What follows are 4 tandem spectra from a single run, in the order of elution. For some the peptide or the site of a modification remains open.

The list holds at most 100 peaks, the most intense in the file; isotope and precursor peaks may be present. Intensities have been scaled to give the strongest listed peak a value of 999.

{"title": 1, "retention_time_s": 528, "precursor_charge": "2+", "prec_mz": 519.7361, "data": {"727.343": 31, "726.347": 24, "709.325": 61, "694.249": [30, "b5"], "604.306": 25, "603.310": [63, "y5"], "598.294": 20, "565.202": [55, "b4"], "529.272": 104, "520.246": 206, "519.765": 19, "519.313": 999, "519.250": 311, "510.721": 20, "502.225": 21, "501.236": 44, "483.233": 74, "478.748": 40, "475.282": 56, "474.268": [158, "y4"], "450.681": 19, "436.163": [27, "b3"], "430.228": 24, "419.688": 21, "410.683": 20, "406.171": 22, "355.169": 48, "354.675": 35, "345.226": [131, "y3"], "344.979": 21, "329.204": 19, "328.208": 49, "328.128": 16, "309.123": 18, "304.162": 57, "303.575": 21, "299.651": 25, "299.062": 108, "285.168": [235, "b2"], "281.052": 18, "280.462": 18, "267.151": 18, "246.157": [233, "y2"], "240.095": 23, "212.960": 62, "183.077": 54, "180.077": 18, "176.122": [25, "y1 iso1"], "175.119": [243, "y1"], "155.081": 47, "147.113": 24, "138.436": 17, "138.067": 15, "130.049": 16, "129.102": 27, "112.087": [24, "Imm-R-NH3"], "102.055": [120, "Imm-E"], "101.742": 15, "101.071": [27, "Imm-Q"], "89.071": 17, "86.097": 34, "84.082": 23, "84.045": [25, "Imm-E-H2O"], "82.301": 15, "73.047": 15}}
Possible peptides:
1. RQC(triox)EEVAR, 85%
Elemental formula: C38H67N15O17S; Precursor mass error: +1.6 ppm; Organism: Bos taurus; Residues the ladder does not order: R1-Q2

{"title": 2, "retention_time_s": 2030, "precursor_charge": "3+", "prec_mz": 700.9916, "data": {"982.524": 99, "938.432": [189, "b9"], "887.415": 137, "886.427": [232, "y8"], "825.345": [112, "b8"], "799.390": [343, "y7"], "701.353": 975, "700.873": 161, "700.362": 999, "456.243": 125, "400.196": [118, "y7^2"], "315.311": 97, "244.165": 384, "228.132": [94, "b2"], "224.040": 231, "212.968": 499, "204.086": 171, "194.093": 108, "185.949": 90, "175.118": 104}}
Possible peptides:
1. LNSDSHGNIFESPTTSEHK at M+1, 90%
Elemental formula: C88H134N26O34; Organism: Bos taurus; Residues the ladder does not order: L1-N2, S3-N8, F10-E11, P13-K19

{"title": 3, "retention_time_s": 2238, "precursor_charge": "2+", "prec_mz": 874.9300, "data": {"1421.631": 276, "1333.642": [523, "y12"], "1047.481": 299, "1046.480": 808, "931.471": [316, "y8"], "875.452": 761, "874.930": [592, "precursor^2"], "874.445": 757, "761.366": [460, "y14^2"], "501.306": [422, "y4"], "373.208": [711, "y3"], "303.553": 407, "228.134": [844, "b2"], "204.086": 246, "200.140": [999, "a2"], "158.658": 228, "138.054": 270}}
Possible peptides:
1. NLTSSSLN(deam)DISDKPEK, 90%
Elemental formula: C72H121N19O31; Precursor mass error: -1.2 ppm; Organism: Bos taurus; Residues the ladder does not order: N1-L2, T3-S4, S5-N8, D9-D12, P14-K16

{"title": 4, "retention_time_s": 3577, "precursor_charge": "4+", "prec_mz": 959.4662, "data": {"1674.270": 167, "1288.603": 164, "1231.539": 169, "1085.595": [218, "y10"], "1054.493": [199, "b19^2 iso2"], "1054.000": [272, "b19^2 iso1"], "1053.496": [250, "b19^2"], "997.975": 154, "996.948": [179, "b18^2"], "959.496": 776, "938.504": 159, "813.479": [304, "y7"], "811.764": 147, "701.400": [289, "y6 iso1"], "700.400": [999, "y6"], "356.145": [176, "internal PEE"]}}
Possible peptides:
1. VIKPESNDKETEGAYESDLPEELC(pam)GSQLPQQSLK at M+2, 60%

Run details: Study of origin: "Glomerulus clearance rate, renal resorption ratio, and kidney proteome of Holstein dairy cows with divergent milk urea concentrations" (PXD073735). Sample from Bos taurus. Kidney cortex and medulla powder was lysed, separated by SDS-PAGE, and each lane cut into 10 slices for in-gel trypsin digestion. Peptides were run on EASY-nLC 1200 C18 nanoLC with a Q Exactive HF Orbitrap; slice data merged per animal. Experimental condition: strain: German Holstein; material: kidney cortex and medulla; medium: total mixed ration, 15% crude protein. The peptides result from digestion with trypsin. The experiment used Q Exactive HF as its mass spectrometer.